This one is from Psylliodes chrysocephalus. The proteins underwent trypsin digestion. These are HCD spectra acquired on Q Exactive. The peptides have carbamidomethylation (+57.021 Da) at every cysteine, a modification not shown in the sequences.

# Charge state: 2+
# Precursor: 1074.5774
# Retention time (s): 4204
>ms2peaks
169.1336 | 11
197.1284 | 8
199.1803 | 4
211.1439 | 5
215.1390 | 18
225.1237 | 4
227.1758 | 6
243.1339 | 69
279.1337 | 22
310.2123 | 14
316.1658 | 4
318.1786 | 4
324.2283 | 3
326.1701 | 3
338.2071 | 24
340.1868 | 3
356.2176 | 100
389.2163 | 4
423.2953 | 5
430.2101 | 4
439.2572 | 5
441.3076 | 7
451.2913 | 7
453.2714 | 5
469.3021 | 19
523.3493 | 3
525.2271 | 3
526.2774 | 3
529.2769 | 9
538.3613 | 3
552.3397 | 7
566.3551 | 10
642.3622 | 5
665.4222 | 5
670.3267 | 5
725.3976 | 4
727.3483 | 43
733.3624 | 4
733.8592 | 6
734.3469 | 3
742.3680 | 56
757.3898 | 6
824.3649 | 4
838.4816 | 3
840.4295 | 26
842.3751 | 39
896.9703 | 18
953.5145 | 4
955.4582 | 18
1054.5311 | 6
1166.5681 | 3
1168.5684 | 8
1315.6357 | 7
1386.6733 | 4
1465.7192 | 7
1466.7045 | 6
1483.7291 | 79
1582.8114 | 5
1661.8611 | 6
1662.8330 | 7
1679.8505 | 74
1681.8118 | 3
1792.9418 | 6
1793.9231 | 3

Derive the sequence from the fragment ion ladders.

The precursor, m/z 1074.5774 with charge state 2+, has neutral mass 2147.140 Da.

y ions read from the C-terminal end; the starting point is water plus a proton (19.018):
y? 318.1786: +299.1608 = a gap that fits L/I + W (order open)
y? 389.2163: +71.0377 = A
y? 526.2774: +137.0611 = H
y? 670.3267: +144.0493 = a gap that fits G + S (order open)
y? 727.3483: +57.0216 = G
y? 842.3751: +115.0268 = possibly D
y? 955.4582: +113.0831 = L/I
y? 1054.5311: +99.0729 = V
y? 1168.5684: +114.0373 = N
y? 1315.6357: +147.0673 = F
y? 1386.6733: +71.0376 = A
y? 1483.7291: +97.0558 = P
y? 1582.8114: +99.0823 = V
y? 1679.8505: +97.0391 = P
y? 1792.9418: +113.0913 = L/I
Last y ion to MH+: 355.21 = an open gap

Stepping through the b ions from the N-terminus, beginning from a proton (1.007):
b2 243.1339: +242.1266 = a gap that fits E + L/I, or K + N (order open)
b3 356.2176: +113.0837 = L/I
b4 469.3021: +113.0845 = L/I
b5 566.3551: +97.0530 = P
b6 665.4222: +99.0671 = V

What the steps support is <242.1266>LLPVPAFNVL<115.0268>G<144.0493>HA<299.1608>; they leave the rest open. Mass does not tell L from I, so L stands for either.

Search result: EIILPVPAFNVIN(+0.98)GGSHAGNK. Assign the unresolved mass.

Gap 242.1266 -> EI (242.127)
Gap 115.0268 -> N(+0.98) (115.027)
Gap 144.0493 -> GS (144.053)
Gap 299.1608 -> GNK (299.159)
The peptide's calculated mass is 2147.138 Da.

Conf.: very high
Marked peaks: 318.1786 y3 +GNK, 389.2163 y4 +A, 526.2774 y5 +H, 670.3267 y7 +GS, 727.3483 y8 +G, 842.3751 y9 +N(+0.98), 955.4582 y10 +I, 1054.5311 y11 +V, 1168.5684 y12 +N, 1315.6357 y13 +F, 1386.6733 y14 +A, 1483.7291 y15 +P, 742.3680 y15²⁺, 1582.8114 y16 +V, 1679.8505 y17 +P, 840.4295 y17²⁺, 1792.9418 y18 +L, 896.9703 y18²⁺, 953.5145 y19²⁺ +I, 243.1339 b2 +EI, 356.2176 b3 +I, 469.3021 b4 +L, 566.3551 b5 +P, 665.4222 b6 +V, 824.3649 y9-H2O, 1465.7192 y15-H2O, 1466.7045 y15-NH3, 733.3624 y15-H2O²⁺, 733.8592 y15-NH3²⁺, 1662.8330 y17-NH3, 225.1237 b2-H2O, 338.2071 b3-H2O, 451.2913 b4-H2O, 215.1390 a2, 441.3076 a4, 538.3613 a5, 169.1336 internal PV-CO, 197.1284 internal PV, 199.1803 internal II-CO, 211.1439 internal LP, 227.1758 internal II, 310.2123 internal LPV, 316.1658 internal PAF, 324.2283 internal ILP, 423.2953 internal ILPV, 430.2101 internal PAFN, 529.2769 internal PAFNV, 642.3622 internal PAFNVI